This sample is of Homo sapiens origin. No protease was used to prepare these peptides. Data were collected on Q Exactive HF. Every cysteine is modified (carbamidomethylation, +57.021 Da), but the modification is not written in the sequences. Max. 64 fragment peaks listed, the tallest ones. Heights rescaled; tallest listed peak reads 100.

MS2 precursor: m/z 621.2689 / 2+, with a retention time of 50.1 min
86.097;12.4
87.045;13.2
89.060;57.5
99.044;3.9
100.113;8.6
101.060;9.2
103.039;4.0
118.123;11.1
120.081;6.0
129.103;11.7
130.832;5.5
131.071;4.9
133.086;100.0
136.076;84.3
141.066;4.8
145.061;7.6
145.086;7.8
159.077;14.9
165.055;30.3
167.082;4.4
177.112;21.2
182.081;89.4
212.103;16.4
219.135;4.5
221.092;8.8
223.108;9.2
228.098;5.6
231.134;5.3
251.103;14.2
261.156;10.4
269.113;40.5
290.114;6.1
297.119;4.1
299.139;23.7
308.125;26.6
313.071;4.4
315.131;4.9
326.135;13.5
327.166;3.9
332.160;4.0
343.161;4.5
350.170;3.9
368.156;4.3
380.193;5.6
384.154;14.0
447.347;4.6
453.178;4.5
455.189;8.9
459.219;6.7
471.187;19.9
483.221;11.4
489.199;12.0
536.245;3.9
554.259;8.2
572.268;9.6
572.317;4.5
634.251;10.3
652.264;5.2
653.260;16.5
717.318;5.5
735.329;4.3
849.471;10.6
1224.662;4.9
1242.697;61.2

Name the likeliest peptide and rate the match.
ASASSSVYYGSY - 99%

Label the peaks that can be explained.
{"Imm-Y": 136.08, "b2-H2O": 141.07, "GS internal": 145.06, "b2": 159.08, "y1": 182.08, "b3-H2O": 212.10, "YG internal": 221.09, "y2-H2O": 251.10, "y2": 269.11, "b4-H2O": 299.14, "y3-H2O": 308.13, "y3": 326.14, "SVY-H2O internal": 332.16, "SVY internal": 350.17, "YYG internal": 384.15, "y4-H2O": 471.19, "VYYG internal": 483.22, "y4": 489.20, "b7-H2O": 572.27, "y5-H2O": 634.25, "y5": 652.26, "b8-H2O": 735.33}

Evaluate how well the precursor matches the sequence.
m/z (calc) = 621.2697; error = -1.2 ppm.